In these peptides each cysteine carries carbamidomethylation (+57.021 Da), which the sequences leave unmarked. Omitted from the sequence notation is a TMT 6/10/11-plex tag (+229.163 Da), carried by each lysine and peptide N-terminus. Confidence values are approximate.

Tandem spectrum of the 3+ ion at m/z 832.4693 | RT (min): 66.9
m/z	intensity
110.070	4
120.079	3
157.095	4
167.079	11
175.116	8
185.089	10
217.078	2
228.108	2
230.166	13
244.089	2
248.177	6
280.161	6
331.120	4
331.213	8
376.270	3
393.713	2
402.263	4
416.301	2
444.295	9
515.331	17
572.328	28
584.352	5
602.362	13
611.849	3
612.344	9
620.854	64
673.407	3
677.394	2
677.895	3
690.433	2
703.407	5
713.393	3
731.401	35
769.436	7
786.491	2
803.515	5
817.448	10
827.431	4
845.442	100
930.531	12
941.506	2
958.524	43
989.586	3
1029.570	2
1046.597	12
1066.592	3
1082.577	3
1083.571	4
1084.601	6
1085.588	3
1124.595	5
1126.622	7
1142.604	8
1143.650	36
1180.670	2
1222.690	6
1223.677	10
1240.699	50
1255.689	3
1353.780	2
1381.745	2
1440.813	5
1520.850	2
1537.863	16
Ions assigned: 175.116 = y1, 690.433 = y4, 803.515 = y5, 402.263 = y5^2, 989.586 = y7, 1046.597 = y8, 1143.650 = y9, 572.328 = y9^2, 1240.699 = y10, 620.854 = y10^2, 1353.780 = y11, 677.394 = y11^2, 1440.813 = y12, 1537.863 = y13, 769.436 = y13^2, 331.213 = b1, 444.295 = b2, 515.331 = b3, 602.362 = b4, 731.401 = b5, 845.442 = b6, 958.524 = b7, 1142.604 = b9, 1255.689 = b10, 673.407 = y4-NH3, 786.491 = y5-NH3, 1029.570 = y8-NH3, 1126.622 = y9-NH3, 1222.690 = y10-H2O, 1223.677 = y10-NH3, 611.849 = y10-H2O^2, 612.344 = y10-NH3^2, 1520.850 = y13-NH3, 584.352 = b4-H2O, 713.393 = b5-H2O, 827.431 = b6-H2O, 941.506 = b7-NH3, 1124.595 = b9-H2O, 416.301 = a2, 703.407 = a5, 817.448 = a6, 930.531 = a7, 157.095 = int PS-CO, 167.079 = int PS-H2O, 185.089 = int PS, 217.078 = int SE, 244.089 = int EN, 331.120 = int SEN, 230.166 = intact tag, 677.895 = y11^2 iso1
Best match: TLASENIPSLPPGGELASKR (99%)
Mods: only the fixed ones
Monoisotopic mass: 2494.4161 Da
Mass error: -12.0 ppm
Source protein: Protein phosphatase 1A (Ppm1a, P49443)
Location: 336-355
Organism: Mus musculus
Observed mass: 2494.386 Da
Residues the ladder does not order: G14-E15, A17-K19

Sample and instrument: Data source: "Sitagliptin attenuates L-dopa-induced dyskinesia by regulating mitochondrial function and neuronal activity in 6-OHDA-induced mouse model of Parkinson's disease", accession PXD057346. The sample was sourced from Mus musculus. Conditions of this sample: run type: fraction series; material: striatum; mixed conditions: vehicle + L-dopa and sitagliptin + L-dopa; fraction: fraction 07. Enzymatic digestion was performed using trypsin. MS/MS on Orbitrap Exploris 240, fragmentation by HCD.